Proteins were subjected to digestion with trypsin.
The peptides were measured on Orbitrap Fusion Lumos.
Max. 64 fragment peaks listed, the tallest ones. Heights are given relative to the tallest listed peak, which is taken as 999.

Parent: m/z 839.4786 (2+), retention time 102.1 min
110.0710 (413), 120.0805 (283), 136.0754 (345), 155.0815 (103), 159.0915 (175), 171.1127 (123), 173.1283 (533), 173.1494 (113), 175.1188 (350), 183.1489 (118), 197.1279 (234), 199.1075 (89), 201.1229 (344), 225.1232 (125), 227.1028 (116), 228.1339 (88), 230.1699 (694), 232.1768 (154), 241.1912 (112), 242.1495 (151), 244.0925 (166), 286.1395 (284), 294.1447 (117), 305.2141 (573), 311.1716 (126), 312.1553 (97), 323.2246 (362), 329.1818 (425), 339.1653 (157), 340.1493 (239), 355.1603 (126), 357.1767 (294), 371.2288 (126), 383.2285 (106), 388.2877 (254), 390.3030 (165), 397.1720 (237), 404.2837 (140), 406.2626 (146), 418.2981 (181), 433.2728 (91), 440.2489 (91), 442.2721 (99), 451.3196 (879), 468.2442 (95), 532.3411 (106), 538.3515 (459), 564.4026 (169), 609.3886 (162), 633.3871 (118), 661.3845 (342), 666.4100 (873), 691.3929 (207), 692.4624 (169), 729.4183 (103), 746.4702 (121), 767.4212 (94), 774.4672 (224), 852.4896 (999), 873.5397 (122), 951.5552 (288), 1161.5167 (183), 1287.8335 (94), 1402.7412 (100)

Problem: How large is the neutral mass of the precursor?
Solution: It is 1676.943 Da, since (m/z − 1.00728) × 2 gives that value.

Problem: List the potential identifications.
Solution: SIQLDGLVWGASK[+304.2071] - 99%

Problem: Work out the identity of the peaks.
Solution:
159.0915	W immonium
173.1283	a2
201.1229	b2
286.1395	int(LDG)
305.2141	intact tag
311.1716	b3-H2O
312.1553	b3-NH3
329.1818	b3
357.1767	int(QLD)
451.3196	y1
538.3515	y2
609.3886	y3
666.4100	y4
852.4896	y5
951.5552	y6